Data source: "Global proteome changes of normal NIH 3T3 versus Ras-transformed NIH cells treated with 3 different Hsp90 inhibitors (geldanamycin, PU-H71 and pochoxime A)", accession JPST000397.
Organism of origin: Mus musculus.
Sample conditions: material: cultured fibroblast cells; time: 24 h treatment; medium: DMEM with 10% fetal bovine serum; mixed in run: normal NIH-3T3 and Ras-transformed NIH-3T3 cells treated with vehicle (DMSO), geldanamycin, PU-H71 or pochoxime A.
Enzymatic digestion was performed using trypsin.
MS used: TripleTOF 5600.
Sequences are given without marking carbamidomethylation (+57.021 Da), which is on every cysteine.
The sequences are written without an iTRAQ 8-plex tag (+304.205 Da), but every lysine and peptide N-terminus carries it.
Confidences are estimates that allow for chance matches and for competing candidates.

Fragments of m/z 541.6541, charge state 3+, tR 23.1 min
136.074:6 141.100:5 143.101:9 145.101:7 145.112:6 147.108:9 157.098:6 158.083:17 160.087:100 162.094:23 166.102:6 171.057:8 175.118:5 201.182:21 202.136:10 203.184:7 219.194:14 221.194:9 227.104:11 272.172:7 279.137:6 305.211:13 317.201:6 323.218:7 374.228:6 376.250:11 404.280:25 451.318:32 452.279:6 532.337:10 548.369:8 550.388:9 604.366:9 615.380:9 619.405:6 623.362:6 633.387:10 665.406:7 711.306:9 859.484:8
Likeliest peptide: VQTPEVDVK, high
PTMs: only the fixed ones
Theoretical neutral mass: 1621.9500 Da
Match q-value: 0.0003
Source protein: AHNAK nucleoprotein (Ahnak, E9Q616)
Location: 3092-3100
Protein's organism: Mus musculus
Neutral mass: 1621.940 Da
Order not fixed by the main ion series: P4-E5
Annotated peaks:
| m/z | ion |
|---|---|
| 451.32 | y1 |
| 550.39 | y2 |
| 665.41 | y3 |
| 404.28 | b1 |
| 532.34 | b2 |
| 633.39 | b3 |
| 859.48 | b5 |
| 374.23 | y4-NH3++ |
| 615.38 | b3-H2O |
| 305.21 | cleaved tag |